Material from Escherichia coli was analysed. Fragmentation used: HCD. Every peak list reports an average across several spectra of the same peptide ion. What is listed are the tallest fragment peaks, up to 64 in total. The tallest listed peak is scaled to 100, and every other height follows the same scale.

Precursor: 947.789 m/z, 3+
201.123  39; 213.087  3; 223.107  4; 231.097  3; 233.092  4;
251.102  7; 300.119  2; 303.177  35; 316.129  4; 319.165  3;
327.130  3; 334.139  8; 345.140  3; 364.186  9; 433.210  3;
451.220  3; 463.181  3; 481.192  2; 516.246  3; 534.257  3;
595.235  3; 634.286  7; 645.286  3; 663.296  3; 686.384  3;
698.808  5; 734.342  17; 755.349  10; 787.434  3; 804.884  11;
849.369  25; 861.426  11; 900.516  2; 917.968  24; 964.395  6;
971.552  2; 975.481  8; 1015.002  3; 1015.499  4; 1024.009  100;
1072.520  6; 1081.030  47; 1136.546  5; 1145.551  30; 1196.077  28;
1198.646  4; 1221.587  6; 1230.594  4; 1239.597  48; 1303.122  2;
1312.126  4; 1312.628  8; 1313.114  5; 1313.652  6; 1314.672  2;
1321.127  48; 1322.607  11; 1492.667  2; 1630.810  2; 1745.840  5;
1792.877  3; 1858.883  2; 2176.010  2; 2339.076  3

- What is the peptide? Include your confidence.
  1. TVYSTENPDLLVLEFRN(deam)DTSAGDGAR | 0.99

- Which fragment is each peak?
  303.177 = y3, 734.342 = y8, 849.369 = y9, 964.395 = y10, 634.286 = y12^2, 698.808 = y13^2, 755.349 = y14^2, 804.884 = y15^2, 861.426 = y16^2, 917.968 = y17^2, 975.481 = y18^2, 1024.009 = y19^2, 1081.030 = y20^2, 1145.551 = y21^2, 1196.077 = y22^2, 1239.597 = y23^2, 1321.127 = y24^2, 201.123 = b2, 364.186 = b3, 451.220 = b4, 1492.667 = y14-17, 1015.002 = y19-18^2, 1015.499 = y19-17^2, 1072.520 = y20-17^2, 1136.546 = y21-18^2, 1230.594 = y23-18^2, 1312.126 = y24-18^2, 433.210 = b4-18, 534.257 = b5-18, 663.296 = b6-18, 213.087 = int(PD), 223.107 = int(YS-28), 231.097 = int(TE), 233.092 = int(YS-18), 251.102 = int(YS), 327.130 = int(NPD), 345.140 = int(TEN), 481.192 = int(YSTE), 1312.628 = y24-18^2 M+1, 1313.114 = y24-18^2 M+2

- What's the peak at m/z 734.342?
  m/z: 734.342 | Ion: y8 | Description: the last 8 residues (TSAGDGAR), charge 1+

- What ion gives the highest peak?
  It is y19^2 at m/z 1024.009: the last 19 residues (PDLLVLEFRNDTSAGDGAR), charge 2+.